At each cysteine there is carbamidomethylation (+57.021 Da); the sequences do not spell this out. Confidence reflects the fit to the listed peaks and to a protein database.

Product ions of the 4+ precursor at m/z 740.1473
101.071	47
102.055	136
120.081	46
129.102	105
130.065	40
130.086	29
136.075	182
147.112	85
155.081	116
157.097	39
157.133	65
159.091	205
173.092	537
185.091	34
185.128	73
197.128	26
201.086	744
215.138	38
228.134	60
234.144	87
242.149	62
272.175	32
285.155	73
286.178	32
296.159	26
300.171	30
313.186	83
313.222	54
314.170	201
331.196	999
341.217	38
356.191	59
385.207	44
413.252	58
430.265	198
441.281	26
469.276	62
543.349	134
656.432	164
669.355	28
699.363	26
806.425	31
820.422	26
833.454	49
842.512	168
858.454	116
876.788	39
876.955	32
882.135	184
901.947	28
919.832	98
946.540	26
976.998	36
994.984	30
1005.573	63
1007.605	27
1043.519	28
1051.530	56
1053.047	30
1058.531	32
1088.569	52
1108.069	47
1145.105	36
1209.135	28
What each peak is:
  147.112 y1
  234.144 y2
  331.196 y3
  430.265 y4
  543.349 y5
  272.175 y5^2+
  656.432 y6
  842.512 y7
  1005.573 y8
  1053.047 y17^2+
  1088.569 y18^2+
  1145.105 y19^2+
  1209.135 y20^2+
  806.425 y20^3+
  858.454 y22^3+
  882.135 y23^3+
  919.832 y24^3+
  201.086 b2
  314.170 b3
  385.207 b4
  669.355 b7
  976.998 b18^2+
  1058.531 b19^2+
  129.102 y1-H2O
  130.086 y1-NH3
  313.186 y3-H2O
  157.097 y3-H2O^2+
  296.159 b3-H2O
  173.092 a2
  286.178 a3
  157.133 internal IA-CO
  185.091 internal PS
  185.128 internal IA
  197.128 internal VP
  228.134 internal VQ
  242.149 internal QL
  285.155 internal GVQ
  300.171 internal WI
  341.217 internal VQL
  356.191 internal LNQ
  413.252 internal WII
  101.071 imm Q
  102.055 imm E
  136.075 imm Y
  159.091 imm W
Candidates:
1. AEIAGVQLAEKDEKDLNQYWIIVPSK (prob. 0.99)
Modifications: none; Chemical formula: C134H213N33O42; Theoretical neutral mass: 2956.5546 Da; Intensity explained: 88%; Bonds covered: 15 of 25; Protein: Ricin B lectin domain-containing protein (AXG93_4079s1000, A0A176VUP4); Precursor neutral mass: 2956.560 Da

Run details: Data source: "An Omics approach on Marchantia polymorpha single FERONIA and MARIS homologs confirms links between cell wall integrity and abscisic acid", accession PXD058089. Source species: Marchantia polymorpha. Experimental condition: run type: fraction series; material: thallus with rhizoids; pooled conditions: Tak-1, Tak-2, Mpfer-1, Mpmri-1; extract: strong cation exchange fractionation; fraction: SCX fraction 8. Proteins were cut into peptides with trypsin. Peptides were fragmented with HCD and the spectra were recorded on Q Exactive Plus.